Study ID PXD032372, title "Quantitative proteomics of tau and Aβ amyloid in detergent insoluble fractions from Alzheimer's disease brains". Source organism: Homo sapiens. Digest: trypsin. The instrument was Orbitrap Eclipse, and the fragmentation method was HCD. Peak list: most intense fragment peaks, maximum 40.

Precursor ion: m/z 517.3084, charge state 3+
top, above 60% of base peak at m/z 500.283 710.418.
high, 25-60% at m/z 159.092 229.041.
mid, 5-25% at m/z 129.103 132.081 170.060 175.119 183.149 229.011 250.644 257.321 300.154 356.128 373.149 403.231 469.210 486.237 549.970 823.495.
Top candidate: WGEIIKLPIPIDR
Estimated confidence: high, 99%
Alternatives: -
Formula: C74H120N18O18
Calculated mass: 1548.9028 Da
Error: +0.4 ppm
Bond coverage: 7 of 12
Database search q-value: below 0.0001
Residues the ladder does not order: W1-E3, I5-K6, P8-I9, I11-D12
Peaks accounted for: 159.092: Imm-W | 175.119: y(1) | 250.644: y(4)²⁺ | 300.154: GEI internal | 373.149: b(3) | 403.231: y(3) | 486.237: b(4) | 500.283: y(4) | 710.418: y(6) | 823.495: y(7)